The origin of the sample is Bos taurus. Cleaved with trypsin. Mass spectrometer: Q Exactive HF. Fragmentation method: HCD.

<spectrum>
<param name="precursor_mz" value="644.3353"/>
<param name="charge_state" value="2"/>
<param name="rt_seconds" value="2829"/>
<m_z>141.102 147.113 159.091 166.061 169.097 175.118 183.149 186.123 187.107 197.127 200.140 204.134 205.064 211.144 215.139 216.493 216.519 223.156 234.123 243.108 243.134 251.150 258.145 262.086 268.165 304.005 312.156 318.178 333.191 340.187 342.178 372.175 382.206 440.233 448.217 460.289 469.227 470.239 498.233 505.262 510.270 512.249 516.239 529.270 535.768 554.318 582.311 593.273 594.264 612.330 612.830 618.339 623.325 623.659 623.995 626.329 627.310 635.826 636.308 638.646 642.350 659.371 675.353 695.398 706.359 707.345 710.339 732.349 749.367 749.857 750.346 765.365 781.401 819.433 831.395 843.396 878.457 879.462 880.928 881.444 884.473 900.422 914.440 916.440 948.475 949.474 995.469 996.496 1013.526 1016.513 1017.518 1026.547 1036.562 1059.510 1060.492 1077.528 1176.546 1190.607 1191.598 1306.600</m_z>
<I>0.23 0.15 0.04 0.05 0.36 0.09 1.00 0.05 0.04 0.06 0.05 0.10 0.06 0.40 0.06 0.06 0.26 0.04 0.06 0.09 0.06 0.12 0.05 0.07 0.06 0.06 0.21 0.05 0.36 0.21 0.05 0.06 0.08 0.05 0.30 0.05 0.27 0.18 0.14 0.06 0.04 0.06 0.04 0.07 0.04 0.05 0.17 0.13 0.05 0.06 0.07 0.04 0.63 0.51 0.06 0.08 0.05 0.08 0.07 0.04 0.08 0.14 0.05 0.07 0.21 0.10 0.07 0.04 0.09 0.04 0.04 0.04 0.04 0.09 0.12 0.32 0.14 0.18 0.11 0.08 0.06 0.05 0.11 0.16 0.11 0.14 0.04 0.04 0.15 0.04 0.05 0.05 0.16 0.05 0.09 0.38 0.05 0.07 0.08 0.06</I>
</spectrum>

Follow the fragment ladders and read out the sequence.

Precursor neutral mass is 1286.656 Da (m/z 644.3353, charge state 2+).

The y series goes from the C-terminus, and its starting value is water plus a proton (19.018):
y1 147.113: +128.095 = K
y2 204.134: +57.021 = G
y3 318.178: +114.044 = N
y5 593.273: +275.095 = a gap that may be M(+15.99) + Q (this step gives no order)
y6 706.359: +113.086 = L/I
y7 819.433: +113.074 = L/I
y8 948.475: +129.042 = E
y9 1077.528: +129.053 = E
y10 1190.607: +113.079 = L/I
The gap from the last y ion to the whole peptide (MH+) is 97.06, which corresponds to P

b series (read from the N-terminus; start 1.007, a proton):
b2 211.144: +210.137 = a gap that may be L/I + P (this step gives no order)
b3 340.187: +129.043 = E
b4 469.227: +129.040 = E
b5 582.311: +113.084 = L/I
b6 695.398: +113.087 = L/I

Reading, N- to C-terminus: PLEELL[gap 275.095]NGK (unresolved stretches are given as masses). L = Leu or Ile.

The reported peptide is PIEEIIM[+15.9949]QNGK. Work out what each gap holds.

275.095 = M[+15.9949]Q (calculated 275.094)
The whole peptide comes to 1286.654 Da, against 1286.656 measured.

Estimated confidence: secure, 99%
Peak assignments:
147.113 y_1
183.149 a_2
186.123 y_2-H2O
187.107 y_2-NH3
204.134 y_2
211.144 b_2
318.178 y_3
340.187 b_3
372.175 int(IEE)
469.227 b_4
529.270 y_5-CH4SO
554.318 a_5
582.311 b_5
593.273 y_5
635.826 prec-NH3 2+
695.398 b_6
706.359 y_6
819.433 y_7
948.475 y_8
1013.526 y_9-CH4SO
1059.510 y_9-H2O
1060.492 y_9-NH3
1077.528 y_9
1190.607 y_10